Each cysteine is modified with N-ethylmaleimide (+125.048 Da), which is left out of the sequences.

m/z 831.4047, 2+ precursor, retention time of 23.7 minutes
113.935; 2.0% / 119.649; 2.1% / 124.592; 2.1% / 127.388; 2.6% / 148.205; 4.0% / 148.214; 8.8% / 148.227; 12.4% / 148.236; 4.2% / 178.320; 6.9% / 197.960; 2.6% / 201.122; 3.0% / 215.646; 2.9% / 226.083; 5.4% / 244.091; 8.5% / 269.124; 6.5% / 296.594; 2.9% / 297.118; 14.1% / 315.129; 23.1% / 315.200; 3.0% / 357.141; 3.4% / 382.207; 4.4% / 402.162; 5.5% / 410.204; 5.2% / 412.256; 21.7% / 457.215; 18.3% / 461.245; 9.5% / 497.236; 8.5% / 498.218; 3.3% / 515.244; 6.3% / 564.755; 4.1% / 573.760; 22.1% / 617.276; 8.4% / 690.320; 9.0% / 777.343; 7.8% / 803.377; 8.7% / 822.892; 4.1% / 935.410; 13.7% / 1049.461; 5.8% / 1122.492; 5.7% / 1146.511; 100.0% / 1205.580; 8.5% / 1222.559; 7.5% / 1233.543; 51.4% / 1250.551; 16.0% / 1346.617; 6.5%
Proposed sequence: ARNDPYGGYQQPPAK - 90%
Mods: none; Elemental formula: C73H108N22O23; Theoretical neutral mass: 1660.7958 Da; Mass error: -0.6 ppm; Matched intensity: 31%; Backbone bonds with an ion: 4 of 14; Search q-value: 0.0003; From protein: Protein kinase-like domain-containing protein (FGENESH: predicted gene_8.143, A0A0K3CIG7); Location: 75-89; Organism: Rhodotorula toruloides; Measured neutral mass: 1660.795 Da; Residues whose order the peaks leave open: A1-D4, P5-Q10, P13-K15
Annotated peaks: 315.200 -> y3; 412.256 -> y4; 1205.580 -> y11; 457.215 -> b4; 1122.492 -> b10; 1250.551 -> b11; 201.122 -> y2-17; 1233.543 -> b11-17; 617.276 -> b11-17^2; 1222.559 -> a11; 822.892 -> p-17^2
Likely co-fragmented peptide: ENALSPNGTSGGDAGSAR/2 at m/z 830.88, with 244.091 -> b2; 315.129 -> b3; 461.245 -> y5; 515.244 -> b5; 777.343 -> y9; 935.410 -> y11; 1049.461 -> y12; 1146.511 -> y13; 1346.617 -> y15

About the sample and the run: Species listed for the study: Yarrowia lipolytica and Rhodotorula toruloides. Sample details: strain: IFO0880; material: cells; method: label-free data-dependent acquisition, Orbitrap Fusion Lumos. The sample was digested using trypsin. Dissociation method: HCD.